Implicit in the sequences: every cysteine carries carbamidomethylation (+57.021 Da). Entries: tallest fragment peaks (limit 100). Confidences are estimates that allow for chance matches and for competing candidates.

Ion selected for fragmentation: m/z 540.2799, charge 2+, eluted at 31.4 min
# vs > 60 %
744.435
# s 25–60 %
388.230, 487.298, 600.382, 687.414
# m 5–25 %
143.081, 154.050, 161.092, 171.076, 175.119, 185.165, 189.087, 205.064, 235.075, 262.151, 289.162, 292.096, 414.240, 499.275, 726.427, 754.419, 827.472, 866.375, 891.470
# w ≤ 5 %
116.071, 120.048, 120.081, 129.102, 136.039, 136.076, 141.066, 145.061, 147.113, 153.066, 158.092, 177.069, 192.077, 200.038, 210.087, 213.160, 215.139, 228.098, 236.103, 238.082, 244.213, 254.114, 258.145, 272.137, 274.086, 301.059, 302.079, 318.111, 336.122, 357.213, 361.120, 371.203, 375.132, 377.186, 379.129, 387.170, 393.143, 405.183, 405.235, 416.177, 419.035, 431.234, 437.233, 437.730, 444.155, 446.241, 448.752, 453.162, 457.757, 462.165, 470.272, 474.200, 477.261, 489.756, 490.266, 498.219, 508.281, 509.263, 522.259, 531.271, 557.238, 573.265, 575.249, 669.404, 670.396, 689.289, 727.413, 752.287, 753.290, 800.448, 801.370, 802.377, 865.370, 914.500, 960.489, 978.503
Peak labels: 175.119 is y1, 289.162 is y2, 388.230 is y3, 487.298 is y4, 600.382 is y5, 687.414 is y6, 744.435 is y7, 891.470 is y8, 446.241 is y8(2+), 978.503 is y9, 489.756 is y9(2+), 189.087 is b2, 336.122 is b3, 393.143 is b4, 158.092 is y1-NH3, 272.137 is y2-NH3, 371.203 is y3-NH3, 470.272 is y4-NH3, 669.404 is y6-H2O, 726.427 is y7-H2O, 727.413 is y7-NH3, 827.472 is y8-CH4SO, 414.240 is y8-CH4SO(2+), 437.233 is y8-H2O(2+), 437.730 is y8-NH3(2+), 914.500 is y9-CH4SO, 960.489 is y9-H2O, 457.757 is y9-CH4SO(2+), 171.076 is b2-H2O, 318.111 is b3-H2O, 375.132 is b4-H2O, 416.177 is b5-CH4SO, 462.165 is b5-H2O, 575.249 is b6-H2O, 161.092 is a2, 508.281 is precursor-CH4SO(2+), 531.271 is precursor-H2O(2+), 145.061 is internal GS, 177.069 is internal M[+15.9949]G-CO, 185.165 is internal IV-CO, 205.064 is internal M[+15.9949]G, 213.160 is internal IV, 235.075 is internal SM[+15.9949], 258.145 is internal GSI, 274.086 is internal SM[+15.9949]G-H2O, 292.096 is internal SM[+15.9949]G, 357.213 is internal GSIV, 379.129 is internal SM[+15.9949]GS, 405.183 is internal M[+15.9949]GSI
Leading candidate: TSM[+15.9949]GSIVVNR
How sure: 0.99
PTMs: oxidation on M3 | Error: +1.1 ppm | Protein match: proteasome endopeptidase complex (EHI_024470, C4M0I9) | Species: Entamoeba histolytica | Measured neutral mass: 1078.545 Da | Order taken from the database: none

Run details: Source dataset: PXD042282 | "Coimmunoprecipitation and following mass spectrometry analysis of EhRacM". This one is from Entamoeba histolytica HM-1:IMSS. Sample conditions: strain: HM-1:IMSS; material: trophozoites; genotype: HA-EhRacM overexpression; treatment: DSP crosslinking; medium: BIS medium; extract: anti-HA co-immunoprecipitation eluate. The sample was digested using trypsin. The mass spectrometer used for acquisition was Orbitrap Fusion Lumos.